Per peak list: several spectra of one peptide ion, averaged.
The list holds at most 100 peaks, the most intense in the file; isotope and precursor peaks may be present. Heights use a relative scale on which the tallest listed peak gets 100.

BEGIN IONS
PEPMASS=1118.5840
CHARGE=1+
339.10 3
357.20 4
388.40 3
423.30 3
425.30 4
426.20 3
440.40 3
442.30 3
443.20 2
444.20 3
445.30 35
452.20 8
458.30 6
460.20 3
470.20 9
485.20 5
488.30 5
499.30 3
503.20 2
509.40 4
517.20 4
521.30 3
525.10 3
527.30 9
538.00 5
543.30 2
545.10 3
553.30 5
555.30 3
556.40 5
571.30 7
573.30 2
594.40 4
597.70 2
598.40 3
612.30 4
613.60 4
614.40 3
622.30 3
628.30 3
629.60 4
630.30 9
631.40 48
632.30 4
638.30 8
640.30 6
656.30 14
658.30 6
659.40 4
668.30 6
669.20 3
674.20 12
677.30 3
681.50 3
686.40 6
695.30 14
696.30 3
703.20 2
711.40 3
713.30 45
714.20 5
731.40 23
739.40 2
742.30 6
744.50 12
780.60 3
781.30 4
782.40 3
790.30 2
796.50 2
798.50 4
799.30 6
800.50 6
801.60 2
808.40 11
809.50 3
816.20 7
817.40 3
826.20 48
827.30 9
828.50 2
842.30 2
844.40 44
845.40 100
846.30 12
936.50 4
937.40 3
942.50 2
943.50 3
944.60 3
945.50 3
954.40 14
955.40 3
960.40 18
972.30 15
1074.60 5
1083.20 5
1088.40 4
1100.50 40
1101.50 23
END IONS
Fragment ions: y4 (445.30), y5 (631.40), y6 (744.50), y7 (845.40), y8 (960.40), b6 (674.20), b7 (731.40), b8 (844.40), b9 (972.30), b5-18 (470.20), b6-18 (656.30), b7-18 (713.30), b8-18 (826.20), b9-18 (954.40), parent-18 (1100.50), y5 M+1 (632.30), b7-18 M+1 (714.20), b8-18 M+1 (827.30), y7 M+1 (846.30), b9-18 M+1 (955.40)
Ranked matches:
- SADTLWGIQK (prob. 0.99)
Modifications: none
Formula: C50H79N13O16
Bond coverage: 8 of 9
Protein's organism: Rattus norvegicus

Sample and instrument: The analysed material came from Rattus norvegicus. The technique used to fragment the peptides was CID. The fragment scans are low resolution (about ±0.5 m/z).